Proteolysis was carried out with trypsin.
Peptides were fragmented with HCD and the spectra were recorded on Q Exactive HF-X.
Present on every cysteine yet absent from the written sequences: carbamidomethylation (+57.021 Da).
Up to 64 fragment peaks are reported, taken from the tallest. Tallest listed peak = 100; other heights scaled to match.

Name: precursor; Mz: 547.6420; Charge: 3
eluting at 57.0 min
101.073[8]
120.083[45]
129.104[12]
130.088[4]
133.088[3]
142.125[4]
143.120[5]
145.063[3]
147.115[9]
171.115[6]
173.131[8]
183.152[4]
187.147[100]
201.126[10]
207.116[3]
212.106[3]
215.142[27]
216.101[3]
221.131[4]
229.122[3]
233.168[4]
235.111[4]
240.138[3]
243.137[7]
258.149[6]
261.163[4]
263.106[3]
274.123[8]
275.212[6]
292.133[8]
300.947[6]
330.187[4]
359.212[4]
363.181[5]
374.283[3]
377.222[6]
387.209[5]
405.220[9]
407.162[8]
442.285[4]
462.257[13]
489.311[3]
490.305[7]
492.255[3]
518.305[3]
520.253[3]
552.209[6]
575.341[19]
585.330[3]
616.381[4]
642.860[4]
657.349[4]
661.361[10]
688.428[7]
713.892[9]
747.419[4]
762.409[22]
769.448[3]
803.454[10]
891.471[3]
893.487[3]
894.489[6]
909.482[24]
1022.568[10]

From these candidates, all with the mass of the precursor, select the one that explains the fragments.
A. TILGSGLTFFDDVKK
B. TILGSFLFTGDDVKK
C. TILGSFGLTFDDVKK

TILGSFLFTGDDVKK, option B. Matched fragment ions of the b and y series: 7 for A, 11 for B and 8 for C.

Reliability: near certain
Peaks accounted for: y1 = 147.115 | y2 = 275.212 | y3 = 374.283 | y4 = 489.311 | y6 = 661.361 | y7 = 762.409 | y8 = 909.482 | y9 = 1022.568 | y12++ = 657.349 | y13++ = 713.892 | b2 = 215.142 | y1-H2O = 129.104 | y1-NH3 = 130.088 | y8-H2O = 891.471 | a2 = 187.147 | int(LG-CO) = 143.120 | int(LG) = 171.115 | int(SF-CO) = 207.116 | int(FL-CO) = 233.168 | int(SF) = 235.111 | int(LGS-H2O) = 240.138 | int(LGS) = 258.149 | int(FL) = 261.163 | int(LGSF) = 405.220 | imm(F) = 120.083
Likely interfering peptide: SGFDILVMGR, 2+, precursor 547.79. Ions: b2 = 145.063 | b3 = 292.133 | b4 = 407.162 | y4 = 462.257 | y5 = 575.341 | y6 = 688.428 | y7 = 803.454